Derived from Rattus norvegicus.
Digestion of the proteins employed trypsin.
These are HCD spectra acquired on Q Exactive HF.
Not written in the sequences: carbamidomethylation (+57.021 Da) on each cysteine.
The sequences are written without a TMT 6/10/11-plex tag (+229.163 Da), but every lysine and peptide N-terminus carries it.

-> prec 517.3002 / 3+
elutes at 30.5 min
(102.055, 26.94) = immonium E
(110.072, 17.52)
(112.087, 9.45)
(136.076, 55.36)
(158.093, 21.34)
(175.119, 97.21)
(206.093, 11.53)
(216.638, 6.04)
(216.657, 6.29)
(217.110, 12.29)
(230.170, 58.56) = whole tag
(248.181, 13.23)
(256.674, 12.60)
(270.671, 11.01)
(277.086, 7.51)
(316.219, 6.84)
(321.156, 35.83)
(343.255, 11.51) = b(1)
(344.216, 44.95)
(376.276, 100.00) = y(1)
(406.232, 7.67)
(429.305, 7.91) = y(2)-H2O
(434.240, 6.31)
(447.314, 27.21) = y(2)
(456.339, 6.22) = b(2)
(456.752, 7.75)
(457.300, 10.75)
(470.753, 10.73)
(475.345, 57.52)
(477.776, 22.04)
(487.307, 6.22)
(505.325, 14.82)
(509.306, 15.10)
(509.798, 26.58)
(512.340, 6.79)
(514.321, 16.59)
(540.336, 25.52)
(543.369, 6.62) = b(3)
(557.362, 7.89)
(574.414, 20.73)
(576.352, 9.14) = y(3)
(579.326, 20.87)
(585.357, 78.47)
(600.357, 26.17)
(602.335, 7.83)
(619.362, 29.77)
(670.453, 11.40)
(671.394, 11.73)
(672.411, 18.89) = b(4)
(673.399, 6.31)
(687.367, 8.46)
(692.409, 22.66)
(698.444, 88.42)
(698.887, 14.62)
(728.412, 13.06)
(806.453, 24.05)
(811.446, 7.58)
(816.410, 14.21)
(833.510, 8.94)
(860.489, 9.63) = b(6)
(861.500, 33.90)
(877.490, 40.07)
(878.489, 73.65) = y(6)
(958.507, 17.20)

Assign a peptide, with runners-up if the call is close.
LLSETSNEAK (confidence 99%)
Another precursor seems to contribute: NPVM(+15.99)ELNEK [z=3] - b(3) 540.336, y(3) 619.362, b(4) 687.367, b(5) 816.410